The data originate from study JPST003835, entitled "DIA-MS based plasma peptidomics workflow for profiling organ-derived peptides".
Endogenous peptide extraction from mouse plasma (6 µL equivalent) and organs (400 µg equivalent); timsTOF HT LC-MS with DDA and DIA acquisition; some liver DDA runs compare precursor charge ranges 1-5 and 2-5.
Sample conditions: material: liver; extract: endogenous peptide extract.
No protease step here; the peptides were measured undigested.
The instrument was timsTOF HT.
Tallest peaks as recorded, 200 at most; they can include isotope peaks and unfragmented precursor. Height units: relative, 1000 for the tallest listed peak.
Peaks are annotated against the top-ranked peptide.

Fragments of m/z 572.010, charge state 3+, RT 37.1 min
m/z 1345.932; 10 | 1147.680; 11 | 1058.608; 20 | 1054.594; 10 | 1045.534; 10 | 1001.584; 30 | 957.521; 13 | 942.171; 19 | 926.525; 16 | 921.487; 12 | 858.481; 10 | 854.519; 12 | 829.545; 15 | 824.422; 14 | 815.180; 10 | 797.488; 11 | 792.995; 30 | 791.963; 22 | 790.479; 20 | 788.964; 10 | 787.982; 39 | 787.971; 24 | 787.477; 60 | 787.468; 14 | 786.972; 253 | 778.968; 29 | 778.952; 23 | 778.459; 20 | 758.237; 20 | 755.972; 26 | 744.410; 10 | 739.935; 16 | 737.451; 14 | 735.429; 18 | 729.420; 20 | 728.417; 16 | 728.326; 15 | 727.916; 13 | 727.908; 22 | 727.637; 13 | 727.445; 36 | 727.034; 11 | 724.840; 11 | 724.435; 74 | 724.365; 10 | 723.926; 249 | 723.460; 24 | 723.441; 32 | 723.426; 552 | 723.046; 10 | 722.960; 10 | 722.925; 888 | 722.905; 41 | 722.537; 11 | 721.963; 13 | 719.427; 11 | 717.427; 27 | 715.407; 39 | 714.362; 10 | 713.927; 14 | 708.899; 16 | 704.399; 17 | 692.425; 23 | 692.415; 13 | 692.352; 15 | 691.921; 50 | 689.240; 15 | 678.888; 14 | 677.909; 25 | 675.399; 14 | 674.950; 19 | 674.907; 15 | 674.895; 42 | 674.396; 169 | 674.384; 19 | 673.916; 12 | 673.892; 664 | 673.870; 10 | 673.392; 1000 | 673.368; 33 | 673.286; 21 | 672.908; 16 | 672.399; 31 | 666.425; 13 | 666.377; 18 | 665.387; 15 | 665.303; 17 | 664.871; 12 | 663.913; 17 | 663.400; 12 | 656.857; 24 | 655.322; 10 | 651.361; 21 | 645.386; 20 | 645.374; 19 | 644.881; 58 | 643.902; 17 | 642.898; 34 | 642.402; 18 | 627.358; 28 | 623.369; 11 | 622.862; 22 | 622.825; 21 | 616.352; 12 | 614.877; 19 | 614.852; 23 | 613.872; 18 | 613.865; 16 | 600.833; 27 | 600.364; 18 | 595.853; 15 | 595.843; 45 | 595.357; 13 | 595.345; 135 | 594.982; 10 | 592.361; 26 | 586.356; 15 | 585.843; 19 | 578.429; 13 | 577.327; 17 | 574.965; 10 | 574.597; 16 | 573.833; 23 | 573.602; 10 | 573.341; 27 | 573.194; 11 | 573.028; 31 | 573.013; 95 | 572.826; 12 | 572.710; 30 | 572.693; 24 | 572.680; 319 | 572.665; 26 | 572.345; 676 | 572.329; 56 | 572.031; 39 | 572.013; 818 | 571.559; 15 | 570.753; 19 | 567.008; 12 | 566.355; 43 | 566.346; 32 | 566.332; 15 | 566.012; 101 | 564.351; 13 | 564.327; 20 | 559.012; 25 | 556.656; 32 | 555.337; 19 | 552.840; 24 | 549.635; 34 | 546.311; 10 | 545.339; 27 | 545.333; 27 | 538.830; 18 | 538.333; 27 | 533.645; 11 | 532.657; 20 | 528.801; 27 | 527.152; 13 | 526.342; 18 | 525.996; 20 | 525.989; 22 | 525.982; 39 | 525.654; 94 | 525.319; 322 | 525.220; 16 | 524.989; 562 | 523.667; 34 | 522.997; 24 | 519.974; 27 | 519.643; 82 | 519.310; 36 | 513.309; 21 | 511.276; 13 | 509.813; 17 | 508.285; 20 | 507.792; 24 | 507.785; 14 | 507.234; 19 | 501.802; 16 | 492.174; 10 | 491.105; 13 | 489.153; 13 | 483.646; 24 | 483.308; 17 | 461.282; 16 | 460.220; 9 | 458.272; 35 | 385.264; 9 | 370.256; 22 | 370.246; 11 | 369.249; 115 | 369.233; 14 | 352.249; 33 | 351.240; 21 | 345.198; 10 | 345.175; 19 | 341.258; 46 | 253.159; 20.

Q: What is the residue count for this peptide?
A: Length: 16 residues.

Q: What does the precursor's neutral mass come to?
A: 1713.008 Da, the result of (m/z minus 1.00728) times 3.

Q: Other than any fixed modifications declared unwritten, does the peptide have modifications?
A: Yes, acetylation on the N-terminus.

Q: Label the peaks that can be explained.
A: 673.39 = y13++, 722.93 = y14++, 572.01 = parent+++, 572.35 = parent+++ iso1, 673.89 = y13++ iso1, 723.43 = y14++ iso1, 572.68 = parent+++ iso2, 786.97 = y15++, 723.93 = y14++ iso2, 674.40 = y13++ iso2, 595.35 = y11++, 369.25 = b3, 566.01 = parent-H2O+++, 787.48 = y15++ iso1, 644.88 = y12++, 341.26 = a3, 595.84 = y11++ iso1, 674.90 = y13++ iso3, 787.98 = y15++ iso2, 566.35 = parent-H2O+++ iso1, 1001.58 = y9-NH3, 545.34 = y5, 528.80 = b10++, 787.97 = y15++ iso2, 351.24 = b3-H2O, 253.16 = b2-NH3, 778.46 = y15-NH3++, 1058.61 = y10-NH3, 645.39 = y12++ iso1, 509.81 = y9++, 739.94 = b14-NH3++, 566.33 = parent-NH3+++, 787.47 = y15++ iso1, 713.93 = y14-H2O++, 664.87 = y13-NH3++, 854.52 = y8-NH3

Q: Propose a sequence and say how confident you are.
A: {"[Acetyl]-VKVGVNGFGRIGRLVT": "99%"}

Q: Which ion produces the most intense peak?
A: Ion: y13++. m/z: 673.392. Corresponds to the last 13 residues (GVNGFGRIGRLVT), charge 2+.

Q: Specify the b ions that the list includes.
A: b3 and b10.